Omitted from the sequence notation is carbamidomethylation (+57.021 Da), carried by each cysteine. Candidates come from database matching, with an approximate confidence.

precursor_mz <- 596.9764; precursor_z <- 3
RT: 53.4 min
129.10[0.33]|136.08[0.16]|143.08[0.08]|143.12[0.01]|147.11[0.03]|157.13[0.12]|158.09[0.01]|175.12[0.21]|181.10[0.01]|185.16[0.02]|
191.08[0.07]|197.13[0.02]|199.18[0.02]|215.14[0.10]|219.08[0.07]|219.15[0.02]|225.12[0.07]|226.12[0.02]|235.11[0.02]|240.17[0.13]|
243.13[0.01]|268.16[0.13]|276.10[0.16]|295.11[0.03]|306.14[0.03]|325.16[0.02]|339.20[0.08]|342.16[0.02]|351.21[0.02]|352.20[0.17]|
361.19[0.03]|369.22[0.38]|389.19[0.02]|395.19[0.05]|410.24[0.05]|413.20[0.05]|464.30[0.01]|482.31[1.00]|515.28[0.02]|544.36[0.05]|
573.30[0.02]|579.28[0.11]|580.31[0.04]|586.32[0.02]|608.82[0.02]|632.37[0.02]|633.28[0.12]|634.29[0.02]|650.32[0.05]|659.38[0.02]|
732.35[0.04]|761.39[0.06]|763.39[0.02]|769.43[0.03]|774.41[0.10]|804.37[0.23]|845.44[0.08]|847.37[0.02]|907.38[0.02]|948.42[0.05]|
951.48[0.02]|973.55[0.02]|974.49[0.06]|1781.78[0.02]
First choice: [+26.0157]-LQAAYAGDKADDIQKR
Confidence: high, 85%
Other possibilities: none of these (very low, 15%)
Monoisotopic mass: 1787.9166 Da; Error: -5.2 ppm; Backbone bonds with an ion: 10 of 15; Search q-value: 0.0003; Protein match: Spectrin beta chain, non-erythrocytic 1 (Sptbn1, Q62261); Measured neutral mass: 1787.907 Da
Fragment assignments:
175.12 → y1
544.36 → y4
659.38 → y5
774.41 → y6
845.44 → y7
973.55 → y8
608.82 → y11²⁺
761.39 → y14²⁺
268.16 → b2
339.20 → b3
410.24 → b4
573.30 → b5
158.09 → y1-NH3
240.17 → a2
306.14 → int(AAY)
136.08 → immonium Y

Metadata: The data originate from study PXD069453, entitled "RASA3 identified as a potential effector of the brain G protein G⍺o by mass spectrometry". The sample under study is from Mus musculus. Conditions of this sample: material: whole brain lysate immunoprecipitate; treatment: control IgG IP; extract: gel plug in-gel tryptic digest. Digestion: trypsin. Which instrument? Q Exactive Plus.